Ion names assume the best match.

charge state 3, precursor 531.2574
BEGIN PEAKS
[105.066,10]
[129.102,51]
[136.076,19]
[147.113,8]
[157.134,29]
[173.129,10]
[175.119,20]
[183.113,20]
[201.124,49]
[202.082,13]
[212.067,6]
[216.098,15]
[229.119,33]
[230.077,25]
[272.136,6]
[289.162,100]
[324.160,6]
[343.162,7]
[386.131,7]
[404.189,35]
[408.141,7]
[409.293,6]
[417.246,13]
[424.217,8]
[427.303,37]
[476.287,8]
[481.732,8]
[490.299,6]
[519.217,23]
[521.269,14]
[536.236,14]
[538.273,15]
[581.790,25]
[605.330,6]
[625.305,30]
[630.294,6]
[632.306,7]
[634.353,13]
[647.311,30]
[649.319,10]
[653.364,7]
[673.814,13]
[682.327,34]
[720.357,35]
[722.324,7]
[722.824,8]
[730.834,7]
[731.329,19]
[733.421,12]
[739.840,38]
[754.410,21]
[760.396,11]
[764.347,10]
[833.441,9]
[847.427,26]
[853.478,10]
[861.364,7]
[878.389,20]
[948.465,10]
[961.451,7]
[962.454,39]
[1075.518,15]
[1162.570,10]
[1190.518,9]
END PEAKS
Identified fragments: 175.119 is y1, 289.162 is y2, 404.189 is y3, 519.217 is y4, 647.311 is y5, 324.160 is y5 2+, 760.396 is y6, 847.427 is y7, 424.217 is y7 2+, 962.454 is y8, 481.732 is y8 2+, 538.273 is y9 2+, 1162.570 is y10, 581.790 is y10 2+, 625.305 is y11 2+, 682.327 is y12 2+, 739.840 is y13 2+, 229.119 is b2, 343.162 is b3, 272.136 is y2-NH3, 673.814 is y12-NH3 2+, 730.834 is y13-H2O 2+, 731.329 is y13-NH3 2+, 201.124 is a2, 202.082 is internal-NS, 230.077 is internal-DN
Best hit: LDNSSLDSIKDN(+0.98)NR, confident
Elemental formula: C63H106N20O28
Calculated mass: 1590.7485 Da
Intensity explained: 55%
Backbone bonds with an ion: 13 of 13
Precursor neutral mass: 1590.750 Da

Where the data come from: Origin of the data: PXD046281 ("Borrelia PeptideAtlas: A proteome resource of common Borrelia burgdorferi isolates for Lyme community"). Organism: Borreliella burgdorferi. Experimental condition: run type: fraction series; strain: B31-5A4; extract: total proteome, high pH reversed-phase fractionation; fraction: fraction 6.